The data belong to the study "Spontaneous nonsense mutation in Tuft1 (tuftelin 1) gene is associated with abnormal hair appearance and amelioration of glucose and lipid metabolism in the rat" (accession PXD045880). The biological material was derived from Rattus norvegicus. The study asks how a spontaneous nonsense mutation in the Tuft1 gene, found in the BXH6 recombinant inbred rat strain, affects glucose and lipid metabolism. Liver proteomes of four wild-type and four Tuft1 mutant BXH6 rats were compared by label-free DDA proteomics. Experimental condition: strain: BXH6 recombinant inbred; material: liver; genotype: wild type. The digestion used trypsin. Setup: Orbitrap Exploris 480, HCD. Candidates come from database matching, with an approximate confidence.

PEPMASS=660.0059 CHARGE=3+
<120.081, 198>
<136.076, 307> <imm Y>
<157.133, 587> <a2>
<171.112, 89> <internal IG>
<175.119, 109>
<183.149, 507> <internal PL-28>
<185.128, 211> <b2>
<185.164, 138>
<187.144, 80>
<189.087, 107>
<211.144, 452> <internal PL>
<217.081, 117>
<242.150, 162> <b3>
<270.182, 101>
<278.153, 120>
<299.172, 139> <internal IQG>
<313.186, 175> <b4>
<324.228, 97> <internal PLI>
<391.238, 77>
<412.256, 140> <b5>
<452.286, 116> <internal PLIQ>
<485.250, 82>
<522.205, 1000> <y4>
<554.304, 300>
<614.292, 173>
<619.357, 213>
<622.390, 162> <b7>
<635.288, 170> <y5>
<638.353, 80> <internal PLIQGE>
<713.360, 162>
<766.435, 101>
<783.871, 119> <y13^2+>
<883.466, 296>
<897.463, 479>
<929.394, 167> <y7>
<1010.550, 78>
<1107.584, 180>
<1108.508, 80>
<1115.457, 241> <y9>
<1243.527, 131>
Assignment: AIGAVPLIQGEYMIPC[Methylthio]EK
Estimated confidence: confident
Calculated mass: 1976.9774 Da
Mass error: +9.3 ppm
Protein's organism: Rattus norvegicus